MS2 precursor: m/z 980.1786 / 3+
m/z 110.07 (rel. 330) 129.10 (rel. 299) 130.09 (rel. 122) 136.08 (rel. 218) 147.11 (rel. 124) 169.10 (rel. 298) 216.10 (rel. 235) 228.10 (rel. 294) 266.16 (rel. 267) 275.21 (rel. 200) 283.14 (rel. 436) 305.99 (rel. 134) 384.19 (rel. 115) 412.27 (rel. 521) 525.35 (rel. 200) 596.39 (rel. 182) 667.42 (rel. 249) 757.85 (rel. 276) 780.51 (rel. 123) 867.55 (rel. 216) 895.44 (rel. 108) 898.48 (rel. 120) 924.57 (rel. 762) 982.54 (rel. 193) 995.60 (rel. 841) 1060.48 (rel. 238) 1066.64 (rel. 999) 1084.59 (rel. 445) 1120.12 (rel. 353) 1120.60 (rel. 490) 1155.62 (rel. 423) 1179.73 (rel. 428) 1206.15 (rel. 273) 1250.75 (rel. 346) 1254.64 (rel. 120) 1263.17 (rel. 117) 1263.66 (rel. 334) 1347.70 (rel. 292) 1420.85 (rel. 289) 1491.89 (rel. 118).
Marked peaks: [(147.11, "y1 +K"), (275.21, "y2 +K"), (412.27, "y3 +H"), (525.35, "y4 +L"), (596.39, "y5 +A"), (667.42, "y6 +A"), (780.51, "y7 +L"), (867.55, "y8 +S"), (924.57, "y9 +G"), (995.60, "y10 +A"), (1066.64, "y11 +A"), (1179.73, "y12 +L"), (1250.75, "y13 +A"), (1420.85, "y15 +GL"), (1491.89, "y16 +A"), (982.54, "y20(2+)"), (1084.59, "y22(2+) +GF"), (1120.12, "y23(2+) +A"), (1155.62, "y24(2+) +A"), (1206.15, "y25(2+) +T"), (1263.17, "y26(2+) +N"), (898.48, "y28(3+) +PA"), (129.10, "y1-H2O"), (130.09, "y1-NH3"), (1254.64, "y26-NH3(2+)"), (228.10, "b3-H2O"), (169.10, "PA internal"), (216.10, "NT internal"), (266.16, "HK internal"), (283.14, "PAN internal"), (384.19, "PANT internal"), (110.07, "Imm-H"), (136.08, "Imm-Y")]
What it could be: {"GTSPANTAAGFGDHYAGLALAAGSLAALHKK": "confident"}
Intensity explained: 85%; Bond coverage: 22 of 30; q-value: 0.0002; Species: Clostridioides difficile; Measured neutral mass: 2937.514 Da; Order not fixed by the main ion series: G1-S3, P4-A5, G10-F11, G12-Y15, G17-L18

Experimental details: In terms of species, the sample is from Clostridioides difficile 630. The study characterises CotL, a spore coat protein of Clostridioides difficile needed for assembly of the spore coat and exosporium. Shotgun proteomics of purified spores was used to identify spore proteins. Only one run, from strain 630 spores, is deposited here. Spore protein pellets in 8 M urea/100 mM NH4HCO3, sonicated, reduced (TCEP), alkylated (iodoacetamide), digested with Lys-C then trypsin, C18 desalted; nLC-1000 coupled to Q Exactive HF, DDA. Conditions of this sample: strain: 630; material: spores; extract: total spore proteins, urea 8 M. Digestion protease: trypsin. Tandem mass spectra were obtained on Q Exactive HF by means of HCD fragmentation.